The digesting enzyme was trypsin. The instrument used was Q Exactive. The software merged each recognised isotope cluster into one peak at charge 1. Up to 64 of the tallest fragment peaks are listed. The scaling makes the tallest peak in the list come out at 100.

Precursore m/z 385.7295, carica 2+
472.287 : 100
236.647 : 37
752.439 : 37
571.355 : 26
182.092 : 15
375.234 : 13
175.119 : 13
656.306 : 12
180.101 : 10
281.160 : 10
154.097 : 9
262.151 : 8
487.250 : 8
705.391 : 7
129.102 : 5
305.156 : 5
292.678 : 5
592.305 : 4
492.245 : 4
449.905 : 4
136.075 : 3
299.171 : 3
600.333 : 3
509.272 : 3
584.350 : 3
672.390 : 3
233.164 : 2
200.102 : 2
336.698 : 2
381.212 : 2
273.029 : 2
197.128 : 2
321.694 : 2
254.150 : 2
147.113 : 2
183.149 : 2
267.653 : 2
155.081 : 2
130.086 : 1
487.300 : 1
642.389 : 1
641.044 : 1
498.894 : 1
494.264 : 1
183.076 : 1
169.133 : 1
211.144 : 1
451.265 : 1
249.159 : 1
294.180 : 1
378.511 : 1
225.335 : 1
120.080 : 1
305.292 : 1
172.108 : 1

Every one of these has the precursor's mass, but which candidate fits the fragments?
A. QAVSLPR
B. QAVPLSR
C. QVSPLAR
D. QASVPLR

B; QAVPLSR. Matched fragment ions of the b and y series: 7 for A, 9 for B, 2 for C and 4 for D.

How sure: secure, 99%
Marked peaks: 175.12 -> y1, 262.15 -> y2, 375.23 -> y3, 472.29 -> y4, 236.65 -> y4^2, 571.36 -> y5, 642.39 -> y6, 200.10 -> b2, 299.17 -> b3, 182.09 -> b2-H2O, 183.08 -> b2-NH3, 281.16 -> b3-H2O, 172.11 -> a2, 169.13 -> internal-VP-CO, 183.15 -> internal-PL-CO, 197.13 -> internal-VP, 211.14 -> internal-PL